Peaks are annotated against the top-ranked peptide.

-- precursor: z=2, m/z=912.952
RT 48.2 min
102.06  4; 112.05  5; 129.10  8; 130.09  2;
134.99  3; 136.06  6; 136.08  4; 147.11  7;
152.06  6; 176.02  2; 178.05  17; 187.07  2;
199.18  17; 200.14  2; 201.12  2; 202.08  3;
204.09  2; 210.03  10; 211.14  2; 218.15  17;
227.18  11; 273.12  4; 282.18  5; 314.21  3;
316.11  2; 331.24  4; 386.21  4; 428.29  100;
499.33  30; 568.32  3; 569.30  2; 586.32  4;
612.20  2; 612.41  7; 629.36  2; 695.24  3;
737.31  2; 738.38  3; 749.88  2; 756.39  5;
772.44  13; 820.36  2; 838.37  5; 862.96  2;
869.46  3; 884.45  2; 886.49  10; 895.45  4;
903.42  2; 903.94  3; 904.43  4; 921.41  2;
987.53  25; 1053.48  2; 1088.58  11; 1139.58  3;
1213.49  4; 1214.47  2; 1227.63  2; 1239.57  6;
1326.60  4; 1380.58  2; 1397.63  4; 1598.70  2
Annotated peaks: [(129.10, "y_1-H2O+"), (130.09, "y_1-NH3+"), (147.11, "y_1+"), (199.18, "a_2+"), (200.14, "y_2-H2O+"), (201.12, "y_2-NH3+"), (202.08, "int. SN"), (211.14, "int. PL"), (218.15, "y_2+"), (227.18, "b_2+"), (273.12, "int. SNA"), (282.18, "int. LAP"), (314.21, "b_3+"), (331.24, "y_3+"), (386.21, "int. ISNA"), (428.29, "y_4+"), (499.33, "y_5+"), (568.32, "b_6-H2O+"), (569.30, "b_6-NH3+"), (586.32, "b_6+"), (612.41, "y_6+"), (737.31, "b_7+"), (772.44, "y_7+"), (820.36, "b_8-H2O+"), (838.37, "b_8+"), (869.46, "y_8-NH3+"), (886.49, "y_8+"), (903.94, "precursor-H2O++"), (904.43, "precursor-NH3++"), (921.41, "b_9-H2O+"), (987.53, "y_9+"), (1088.58, "y_10+"), (1213.49, "b_11+"), (1239.57, "y_11+"), (1326.60, "y_12+"), (1380.58, "b_13-NH3+"), (1397.63, "y_13+"), (1598.70, "y_15+")]
Best hit: IISNASC[+47.9847]TTNC[+57.0215]LAPLAK (confidence 0.90)
Mods: trioxidation on C7 and carbamidomethylation on C11
Molecular formula: C74H129N21O28S2
Bond coverage: 15 of 16
Species: Homo sapiens
Stretches of unproven order: none

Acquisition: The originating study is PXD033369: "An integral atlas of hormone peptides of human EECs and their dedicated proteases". Origin (species): Homo sapiens. Sample conditions: genotype: PCSK1 and PCSK2 double knockout. The protease used was trypsin. Instrument = Orbitrap Exploris 480.